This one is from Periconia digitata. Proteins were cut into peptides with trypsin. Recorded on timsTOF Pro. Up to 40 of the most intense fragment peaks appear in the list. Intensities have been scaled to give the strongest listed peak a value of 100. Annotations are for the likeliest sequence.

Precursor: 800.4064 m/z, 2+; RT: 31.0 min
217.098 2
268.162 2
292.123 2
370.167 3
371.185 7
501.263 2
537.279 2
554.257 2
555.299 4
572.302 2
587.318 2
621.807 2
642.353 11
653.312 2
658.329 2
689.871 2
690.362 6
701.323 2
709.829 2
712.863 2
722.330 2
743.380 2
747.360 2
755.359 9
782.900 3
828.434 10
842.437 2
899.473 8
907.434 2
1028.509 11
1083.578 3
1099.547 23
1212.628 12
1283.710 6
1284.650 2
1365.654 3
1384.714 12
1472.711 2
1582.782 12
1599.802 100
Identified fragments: 642.353 [y6], 828.434 [y7 +W], 899.473 [y8 +A], 1028.509 [y9 +E], 1099.547 [y10 +A], 1212.628 [y11 +I], 1384.714 [y13 +TA], 743.380 [y14++ +T], 501.263 [b5], 572.302 [b6 +A], 370.167 [b4-H2O], 755.359 [b8-NH3], 1599.802 [p]
Best candidate: NTTAIAEAWSALSHK (very strong)
Molecular formula: C70H110N20O23 | Error: -4.4 ppm | Share of listed intensity explained: 72% | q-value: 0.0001 | Species: Periconia digitata | Observed mass: 1598.798 Da